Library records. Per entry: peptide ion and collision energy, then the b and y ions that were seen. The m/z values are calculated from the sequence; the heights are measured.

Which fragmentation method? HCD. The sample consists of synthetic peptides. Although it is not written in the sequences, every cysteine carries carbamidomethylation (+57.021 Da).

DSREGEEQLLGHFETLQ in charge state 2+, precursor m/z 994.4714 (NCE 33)
147.076   363 [y1]
203.066   13 [b2]
260.160   193 [y2]
359.167   65 [b3]
361.208   47 [y3]
466.191   65 [b8(2+)]
488.210   61 [b4]
522.733   76 [b9(2+)]
545.231   31 [b5]
579.275   18 [b10(2+)]
607.786   29 [b11(2+)]
637.319   52 [y5]
674.274   128 [b6]
676.315   887 [b12(2+)]
749.850   484 [b13(2+)]
774.378   112 [y6]
803.317   178 [b7]
814.371   999 [b14(2+)]
831.400   166 [y7]
864.895   463 [b15(2+)]
921.437   150 [b16(2+)]
931.375   231 [b8]
936.958   82 [y16(2+)]
944.484   54 [y8]
1044.459   288 [b9]
1157.543   511 [b10]
1214.565   664 [b11]
1351.624   159 [b12]

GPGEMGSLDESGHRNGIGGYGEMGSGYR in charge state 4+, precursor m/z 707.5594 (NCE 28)
155.081   327 [b2]
175.119   164 [y1]
212.103   208 [b3]
335.652   48 [y6(2+)]
338.182   33 [y2]
341.146   182 [b4]
395.204   119 [y3]
472.186   63 [b5]
482.236   159 [y4]
539.257   999 [y5]
603.604   36 [b19(3+)]
652.290   34 [y13(2+)]
657.959   31 [b20(3+)]
670.298   495 [y6]
676.966   38 [b21(3+)]
700.305   33 [y20(3+)]
719.980   43 [b22(3+)]
762.828   29 [b15(2+)]
767.010   47 [y22(3+)]
786.017   112 [y23(3+)]
787.362   105 [y15(2+)]
799.340   136 [y7]
829.697   129 [y24(3+)]
830.685   70 [b26(3+)]
847.881   37 [b17(2+)]
855.892   53 [y16(2+)]
856.362   394 [y8]
872.712   40 [y25(3+)]
876.392   81 [b18(2+)]
884.403   91 [y17(2+)]
891.719   77 [y26(3+)]
904.903   130 [b19(2+)]
927.919   134 [y18(2+)]
986.434   91 [b20(2+)]
992.440   108 [y19(2+)]
1014.945   45 [b21(2+)]
1049.953   183 [y20(2+)]
1076.447   48 [y10]
1079.466   132 [b22(2+)]
1106.495   63 [y21(2+)]
1133.468   158 [y11]
1178.522   71 [y23(2+)]

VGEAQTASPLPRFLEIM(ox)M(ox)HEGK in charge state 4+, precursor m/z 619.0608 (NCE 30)
147.113   165 [y1]
157.097   509 [b2]
204.134   140 [y2]
286.140   460 [b3]
333.177   38 [y3]
336.149   59 [y8(3+)]
357.177   295 [b4]
382.657   41 [y6(2+)]
439.199   91 [y7(2+)]
470.236   48 [y4]
485.235   100 [b5]
507.251   50 [y12(3+)]
577.297   443 [y14(3+)]
586.283   63 [b6]
604.325   47 [b12(2+)]
606.308   462 [y15(3+)]
617.271   85 [y5]
629.987   94 [y16(3+)]
657.320   50 [b7]
663.669   188 [y17(3+)]
706.355   79 [y18(3+)]
730.034   82 [y19(3+)]
760.373   504 [y12(2+)]
764.307   45 [y6]
816.915   88 [y13(2+)]
865.442   999 [y14(2+)]
908.958   707 [y15(2+)]
944.476   371 [y16(2+)]
954.489   112 [b10]
995.000   474 [y17(2+)]

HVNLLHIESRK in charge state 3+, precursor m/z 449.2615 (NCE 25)
147.113   21 [y1]
237.135   291 [b2]
289.176   10 [b5(2+)]
316.690   135 [y5(2+)]
351.178   39 [b3]
357.706   999 [b6(2+)]
385.219   567 [y6(2+)]
390.246   171 [y3]
414.248   194 [b7(2+)]
441.761   99 [y7(2+)]
464.262   366 [b4]
478.769   81 [b8(2+)]
498.303   43 [y8(2+)]
519.289   619 [y4]
555.325   751 [y9(2+)]
577.346   656 [b5]
600.336   21 [b10(2+)]
604.859   686 [y10(2+)]
632.373   796 [y5]
714.405   137 [b6]
769.432   263 [y6]
882.516   42 [y7]
995.600   9 [y8]

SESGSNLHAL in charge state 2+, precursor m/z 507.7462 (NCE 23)
132.102   10 [y1]
203.139   18 [y2]
217.082   561 [b2]
304.114   77 [b3]
340.198   49 [y3]
356.193   4 [y7(2+)]
361.135   8 [b4]
399.709   89 [y8(2+)]
406.680   3 [b8(2+)]
442.199   9 [b9(2+)]
448.167   5 [b5]
453.282   19 [y4]
464.230   18 [y9(2+)]
562.210   4 [b6]
567.325   38 [y5]
654.357   55 [y6]
711.378   169 [y7]
798.410   999 [y8]
812.353   8 [b8]
883.390   5 [b9]
927.453   6 [y9]

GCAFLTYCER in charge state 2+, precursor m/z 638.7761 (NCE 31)
175.119   637 [y1]
218.059   422 [b2]
289.096   422 [b3]
304.162   79 [y2]
436.165   76 [b4]
464.192   146 [y3]
627.255   314 [y4]
728.303   999 [y5]
841.387   931 [y6]
988.456   790 [y7]
1059.493   546 [y8]

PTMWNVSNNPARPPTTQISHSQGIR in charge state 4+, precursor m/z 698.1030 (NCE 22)
175.119   77 [y1]
199.108   403 [b2]
330.148   211 [b3]
349.191   86 [y6(2+)]
392.707   90 [y7(2+)]
449.249   53 [y8(2+)]
516.228   427 [b4]
560.315   82 [y5]
582.652   96 [y16(3+)]
620.666   71 [y17(3+)]
630.270   74 [b5]
658.680   129 [y18(3+)]
684.828   159 [b12(2+)]
687.691   999 [y19(3+)]
711.378   210 [y13(2+)]
720.714   397 [y20(3+)]
729.339   204 [b6]
744.032   95 [b20(3+)]
758.728   858 [y21(3+)]
773.043   49 [b21(3+)]
784.406   138 [y7]
820.755   904 [y22(3+)]
864.435   782 [y23(3+)]
873.474   135 [y16(2+)]
898.117   160 [y24(3+)]
946.957   118 [b17(2+)]
1115.545   67 [b20(2+)]

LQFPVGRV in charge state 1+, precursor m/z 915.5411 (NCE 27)
242.150   392 [b2]
389.218   241 [b3]
527.330   654 [y5]
674.398   257 [y6]
798.462   999 [b7]

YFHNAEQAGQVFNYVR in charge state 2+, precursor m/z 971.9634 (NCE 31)
175.119   260 [y1]
274.187   42 [y2]
437.251   43 [y3]
448.198   785 [b3]
551.294   166 [y4]
562.241   248 [b4]
633.278   257 [b5]
698.362   282 [y5]
762.321   150 [b6]
797.430   178 [y6]
816.898   999 [y14(2+)]
890.379   239 [b7]
925.489   50 [y7]
961.416   129 [b8]
982.510   704 [y8]
1053.548   559 [y9]
1146.496   40 [b10]
1181.606   561 [y10]
1310.649   561 [y11]
1381.686   659 [y12]
1495.729   779 [y13]
1506.676   41 [b13]
1632.788   39 [y14]

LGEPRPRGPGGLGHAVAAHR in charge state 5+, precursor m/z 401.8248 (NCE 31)
156.593   38 [y2(2+)]
171.113   101 [b2]
175.119   276 [y1]
192.111   14 [y3(2+)]
227.630   40 [y4(2+)]
254.477   45 [y7(3+)]
273.484   14 [y8(3+)]
277.164   46 [y5(2+)]
300.155   14 [b3]
312.178   111 [y2]
312.682   75 [y6(2+)]
358.865   6 [b11(3+)]
381.212   58 [y7(2+)]
381.544   9 [y12(3+)]
383.215   262 [y3]
409.723   29 [y8(2+)]
415.567   17 [b13(3+)]
452.585   33 [y14(3+)]
454.252   999 [y4]
461.253   89 [b14(3+)]
484.932   52 [b15(3+)]
484.936   52 [y15(3+)]
509.283   14 [b10(2+)]
523.286   23 [y11(2+)]
537.794   196 [b11(2+)]
541.634   6 [b17(3+)]
553.309   562 [b5]
553.320   562 [y5]
569.320   21 [y17(3+)]
571.812   13 [y12(2+)]
600.323   18 [y13(2+)]
612.335   8 [y18(3+)]
622.847   245 [b13(2+)]
624.358   342 [y6]
691.376   29 [b14(2+)]
726.895   9 [b15(2+)]
726.900   9 [y15(2+)]
818.438   7 [y8]

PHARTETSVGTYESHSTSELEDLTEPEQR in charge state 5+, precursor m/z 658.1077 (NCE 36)
175.119   349 [y1]
235.119   112 [b2]
265.137   141 [b7(3+)]
265.140   141 [y4(2+)]
294.147   39 [b8(3+)]
303.178   338 [y2]
327.170   72 [b9(3+)]
397.201   40 [b7(2+)]
440.717   91 [b8(2+)]
462.257   20 [b4]
490.251   54 [b9(2+)]
518.762   74 [b10(2+)]
529.273   999 [y4]
569.286   54 [b11(2+)]
650.818   27 [b12(2+)]
658.315   724 [y5]
686.643   35 [b19(3+)]
692.347   55 [b6]
715.339   51 [b13(2+)]
717.322   25 [y18(3+)]
724.338   25 [b20(3+)]
758.855   31 [b14(2+)]
759.363   334 [y6]
793.395   153 [b7]
827.384   57 [b15(2+)]
843.389   19 [b23(3+)]
870.900   53 [b16(2+)]
872.447   43 [y7]
880.427   76 [b8]
964.940   25 [b18(2+)]
979.496   48 [b9]
987.474   51 [y8]
1029.462   138 [b19(2+)]
1036.517   47 [b10]
1086.004   22 [b20(2+)]
1137.565   42 [b11]
1208.038   19 [b22(2+)]
1429.671   31 [b13]

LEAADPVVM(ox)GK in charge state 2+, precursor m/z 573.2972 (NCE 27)
147.113   406 [y1]
204.134   106 [y2]
243.134   999 [b2]
314.171   292 [b3]
323.683   117 [y6(2+)]
385.208   135 [b4]
450.238   125 [y4]
500.235   238 [b5]
516.755   125 [y10(2+)]
646.359   890 [y6]
761.386   385 [y7]
832.423   339 [y8]
903.460   854 [y9]
1032.503   186 [y10]

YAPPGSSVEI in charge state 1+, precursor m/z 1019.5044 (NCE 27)
235.108   9 [b2]
573.267   10 [b6]
660.299   16 [b7]
688.351   53 [y7]
759.367   39 [b8]
785.404   999 [y8]
856.441   10 [y9]
888.410   28 [b9]